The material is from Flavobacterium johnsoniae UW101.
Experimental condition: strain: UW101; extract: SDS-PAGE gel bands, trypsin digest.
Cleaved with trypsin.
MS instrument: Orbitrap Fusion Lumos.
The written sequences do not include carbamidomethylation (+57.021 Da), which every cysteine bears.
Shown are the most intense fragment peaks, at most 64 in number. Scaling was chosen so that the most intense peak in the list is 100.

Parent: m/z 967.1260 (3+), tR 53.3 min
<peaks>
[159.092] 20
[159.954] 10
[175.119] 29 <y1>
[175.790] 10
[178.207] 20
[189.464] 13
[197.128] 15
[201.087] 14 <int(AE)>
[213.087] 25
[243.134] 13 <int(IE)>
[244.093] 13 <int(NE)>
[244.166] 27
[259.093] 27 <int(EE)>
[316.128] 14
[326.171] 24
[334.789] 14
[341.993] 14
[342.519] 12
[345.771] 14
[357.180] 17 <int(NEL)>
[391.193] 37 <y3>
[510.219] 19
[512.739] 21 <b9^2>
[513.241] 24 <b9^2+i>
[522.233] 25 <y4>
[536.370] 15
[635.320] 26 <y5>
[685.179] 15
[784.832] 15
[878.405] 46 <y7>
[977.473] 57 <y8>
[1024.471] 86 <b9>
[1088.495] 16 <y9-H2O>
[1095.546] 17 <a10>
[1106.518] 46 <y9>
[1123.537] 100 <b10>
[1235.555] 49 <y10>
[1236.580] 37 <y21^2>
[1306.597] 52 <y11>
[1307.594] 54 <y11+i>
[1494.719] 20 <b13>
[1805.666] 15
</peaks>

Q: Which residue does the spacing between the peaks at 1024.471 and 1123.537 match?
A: Measured gap 99.066 versus residue mass 99.068: a match to valine (V).

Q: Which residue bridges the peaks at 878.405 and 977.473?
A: The spacing of 99.068 matches valine (V), whose residue mass is 99.068.

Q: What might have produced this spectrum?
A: VLTNHTNEDVIEEVAEEVNELMSER (secure, 99%)

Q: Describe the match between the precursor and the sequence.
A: Error in ppm: +0.3 (calculated m/z 967.1257).